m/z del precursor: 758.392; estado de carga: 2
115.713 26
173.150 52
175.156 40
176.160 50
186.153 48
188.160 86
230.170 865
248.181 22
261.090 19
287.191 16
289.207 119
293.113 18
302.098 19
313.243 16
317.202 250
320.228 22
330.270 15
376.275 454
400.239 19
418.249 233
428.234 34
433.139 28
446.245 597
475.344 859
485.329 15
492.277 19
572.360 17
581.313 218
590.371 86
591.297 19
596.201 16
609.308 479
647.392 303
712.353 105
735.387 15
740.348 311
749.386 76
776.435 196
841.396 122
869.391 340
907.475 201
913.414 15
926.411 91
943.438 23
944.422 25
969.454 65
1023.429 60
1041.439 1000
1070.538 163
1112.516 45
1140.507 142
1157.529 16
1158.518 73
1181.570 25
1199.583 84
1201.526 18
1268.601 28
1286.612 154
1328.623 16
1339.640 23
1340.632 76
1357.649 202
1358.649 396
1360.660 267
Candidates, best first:
1) [TMT6plex]-SEYMEGDVK[TMT6plex] [0.99]
PTMs: a TMT 6/10/11-plex tag on the N-terminus and a TMT 6/10/11-plex tag on K9
Elemental formula: C60[13C]8H108N12[15N]2O22S
Bond coverage: 8 of 8
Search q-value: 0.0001
Protein: Aminopeptidase N (Anpep, P97449)
Taxon: Mus musculus
Precursor neutral mass: 1514.769 Da
Stretches of unproven order: none
Fragment matches: tag ion 230.170 | internal-ME 261.090 | a1 289.207 | internal-EY 293.113 | internal-EGD 302.098 | b1 317.202 | y1 376.275 | a2 418.249 | b2-H2O 428.234 | internal-MEGD 433.139 | b2 446.245 | y2 475.344 | y3-H2O 572.360 | a3 581.313 | y3 590.371 | b3-H2O 591.297 | b3 609.308 | y4 647.392 | a4 712.353 | b4 740.348 | precursor-H2O²⁺ 749.386 | y5 776.435 | a5 841.396 | b5 869.391 | y6 907.475 | b6 926.411 | b7-H2O 1023.429 | b7 1041.439 | y7 1070.538 | a8 1112.516 | b8 1140.507 | y8-H2O 1181.570 | y8 1199.583

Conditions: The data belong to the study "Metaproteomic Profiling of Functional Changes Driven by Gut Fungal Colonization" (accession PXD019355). Species: Mus musculus. Recorded for this sample: material: jejunal tissue. The peptides result from digestion with trypsin. For these measurements the instrument was Orbitrap Fusion Lumos and fragmentation was done by HCD.